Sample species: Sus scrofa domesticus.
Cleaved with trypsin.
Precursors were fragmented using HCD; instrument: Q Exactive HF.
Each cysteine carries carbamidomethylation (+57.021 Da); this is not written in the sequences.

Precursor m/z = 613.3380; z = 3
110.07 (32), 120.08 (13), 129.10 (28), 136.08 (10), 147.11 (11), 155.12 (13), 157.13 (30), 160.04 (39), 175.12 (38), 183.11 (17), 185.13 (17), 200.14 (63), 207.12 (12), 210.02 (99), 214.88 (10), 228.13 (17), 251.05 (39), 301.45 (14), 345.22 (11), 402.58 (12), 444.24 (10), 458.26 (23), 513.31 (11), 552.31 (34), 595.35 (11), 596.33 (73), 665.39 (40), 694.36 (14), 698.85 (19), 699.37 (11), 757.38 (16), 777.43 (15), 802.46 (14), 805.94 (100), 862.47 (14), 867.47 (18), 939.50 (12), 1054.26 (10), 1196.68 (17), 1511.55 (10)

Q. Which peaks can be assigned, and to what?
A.
* 110.07 = imm. H
* 136.08 = imm. Y
* 175.12 = y1
* 200.14 = a2
* 228.13 = b2
* 552.31 = y4
* 665.39 = y5
* 777.43 = y13(2+)
* 802.46 = y6
* 805.94 = y14(2+)
* 862.47 = y15(2+)
* 939.50 = b9
* 1196.68 = y10

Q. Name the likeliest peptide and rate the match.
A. NLGSNRPLSPHITIYR
P(correct): 99%

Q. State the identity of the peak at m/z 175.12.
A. The identity of the m/z 175.12 peak is y1: the last residue (R), charge 1+.

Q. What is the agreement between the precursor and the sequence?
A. Taking 613.3392 as the calculated m/z, the error equals -2.0 ppm.

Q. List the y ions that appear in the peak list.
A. y1, y4, y5, y6, y10, y13, y14 and y15.